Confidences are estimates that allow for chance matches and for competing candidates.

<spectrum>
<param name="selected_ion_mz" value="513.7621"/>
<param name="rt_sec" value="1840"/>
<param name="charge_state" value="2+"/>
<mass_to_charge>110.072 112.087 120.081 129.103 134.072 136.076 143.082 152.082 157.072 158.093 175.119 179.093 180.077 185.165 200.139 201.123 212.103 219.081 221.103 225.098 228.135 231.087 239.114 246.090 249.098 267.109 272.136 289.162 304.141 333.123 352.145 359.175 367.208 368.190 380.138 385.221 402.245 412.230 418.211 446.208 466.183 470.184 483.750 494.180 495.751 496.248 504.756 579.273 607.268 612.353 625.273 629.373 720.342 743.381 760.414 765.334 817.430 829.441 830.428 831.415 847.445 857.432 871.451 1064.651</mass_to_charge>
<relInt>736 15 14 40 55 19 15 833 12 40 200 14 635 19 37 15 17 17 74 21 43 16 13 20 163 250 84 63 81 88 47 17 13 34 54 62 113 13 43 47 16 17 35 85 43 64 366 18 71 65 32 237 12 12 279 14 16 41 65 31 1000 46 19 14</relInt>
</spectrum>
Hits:
- [Acetyl]-HSMNILNR	0.99
Modified residues: acetylation on the N-terminus
Precursor error: +1.9 ppm
Backbone bonds with an ion: 6 of 7
Measured neutral mass: 1025.510 Da
Order not fixed by the main ion series: N4-I5
Peak labels:
175.119 → y(1) +R
289.162 → y(2) +N
402.245 → y(3) +L
629.373 → y(5) +NI
760.414 → y(6) +M
847.445 → y(7) +S
180.077 → b(1) +[Acetyl]-H
267.109 → b(2) +S
625.273 → b(5) +MNI
158.093 → y(1)-NH3
272.136 → y(2)-NH3
385.221 → y(3)-NH3
612.353 → y(5)-NH3
743.381 → y(6)-NH3
829.441 → y(7)-H2O
249.098 → b(2)-H2O
380.138 → b(3)-H2O
494.180 → b(4)-H2O
607.268 → b(5)-H2O
152.082 → a(1)
239.114 → a(2)
504.756 → parent-H2O++
200.139 → internal NI-CO
219.081 → internal SM
228.135 → internal NI
246.090 → internal MN
333.123 → internal SMN
359.175 → internal MNI
446.208 → internal SMNI
110.072 → imm(H)
112.087 → imm(R-NH3)

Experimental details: Taxonomy: Homo sapiens. The protease here was trypsin. Fragmentation type: HCD.